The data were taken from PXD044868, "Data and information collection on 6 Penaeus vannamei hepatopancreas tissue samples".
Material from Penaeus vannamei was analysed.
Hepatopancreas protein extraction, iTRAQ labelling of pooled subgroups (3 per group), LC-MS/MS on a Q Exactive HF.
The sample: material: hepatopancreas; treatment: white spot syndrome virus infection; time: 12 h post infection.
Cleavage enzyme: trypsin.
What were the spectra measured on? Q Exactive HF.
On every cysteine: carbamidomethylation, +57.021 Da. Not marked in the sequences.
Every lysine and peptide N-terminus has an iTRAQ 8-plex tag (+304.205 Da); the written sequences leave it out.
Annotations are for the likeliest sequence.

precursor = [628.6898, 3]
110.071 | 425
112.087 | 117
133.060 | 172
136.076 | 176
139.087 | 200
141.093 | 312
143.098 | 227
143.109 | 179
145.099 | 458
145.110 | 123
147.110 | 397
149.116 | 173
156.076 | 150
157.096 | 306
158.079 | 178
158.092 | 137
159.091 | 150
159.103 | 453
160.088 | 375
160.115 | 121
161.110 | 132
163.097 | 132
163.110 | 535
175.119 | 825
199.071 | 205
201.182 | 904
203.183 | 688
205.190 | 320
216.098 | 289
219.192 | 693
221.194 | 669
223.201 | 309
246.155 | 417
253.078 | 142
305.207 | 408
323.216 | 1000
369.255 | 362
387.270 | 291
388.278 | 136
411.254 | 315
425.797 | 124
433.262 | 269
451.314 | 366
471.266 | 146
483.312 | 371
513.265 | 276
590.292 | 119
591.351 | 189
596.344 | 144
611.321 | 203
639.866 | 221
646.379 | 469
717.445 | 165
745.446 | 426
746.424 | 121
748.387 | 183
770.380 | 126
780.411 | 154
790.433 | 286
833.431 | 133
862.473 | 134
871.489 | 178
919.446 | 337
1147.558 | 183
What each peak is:
| m/z | ion |
|---|---|
| 112.087 | Imm-R-NH3 |
| 158.092 | y1-NH3 |
| 175.119 | y1 |
| 246.155 | y2 |
| 369.255 | b1++ |
| 425.797 | b2++ |
| 483.312 | b3++ |
| 590.292 | y5 |
| 591.351 | b5++ |
| 919.446 | y8 |
| 1147.558 | y10 |
Assignment: KLDSELNTEAR 99%
Calculated monoisotopic mass: 1883.0574 Da; Error: -5.2 ppm; Bond coverage: 7 of 10; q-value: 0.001; Precursor neutral mass: 1883.048 Da; Specificity: one end was not made by the enzyme; Order taken from the database: S4-E5, N7-E9